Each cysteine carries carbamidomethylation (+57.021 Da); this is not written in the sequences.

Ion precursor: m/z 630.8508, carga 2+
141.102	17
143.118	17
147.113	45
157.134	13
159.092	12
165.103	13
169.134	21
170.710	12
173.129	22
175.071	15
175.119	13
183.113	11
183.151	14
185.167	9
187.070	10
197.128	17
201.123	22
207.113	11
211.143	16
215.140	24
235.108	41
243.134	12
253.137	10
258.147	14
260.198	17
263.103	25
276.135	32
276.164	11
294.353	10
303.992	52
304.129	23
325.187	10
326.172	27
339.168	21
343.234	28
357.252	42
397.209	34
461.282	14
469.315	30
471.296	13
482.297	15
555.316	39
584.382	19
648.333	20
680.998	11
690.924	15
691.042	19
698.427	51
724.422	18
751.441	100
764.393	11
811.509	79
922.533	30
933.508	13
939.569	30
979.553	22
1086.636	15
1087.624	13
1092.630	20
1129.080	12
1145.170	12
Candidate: SSFQLNLNPLK, probability 99%
PTMs: none | Mass error: -0.3 ppm | Bonds covered: 9 of 10 | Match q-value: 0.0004 | From protein: Synaptophysin like 1 (SYPL1, A0A3S5ZPC1) | Residues: 61-71 | Protein's organism: Bos taurus | Order taken from the database: none
Identified fragments:
147.113: y1
175.071: b2
260.198: y2
304.129: b3-H2O
325.187: int. LNP
357.252: y3
471.296: y4
584.382: y5
698.427: y6
811.509: y7
922.533: y8-NH3
939.569: y8
1086.636: y9

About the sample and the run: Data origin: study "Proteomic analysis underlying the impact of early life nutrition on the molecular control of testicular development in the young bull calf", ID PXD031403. The origin of the sample is Bos taurus. Sample details: material: testes parenchyma. Protease: trypsin. Tandem mass spectra were obtained on Q Exactive by means of HCD fragmentation.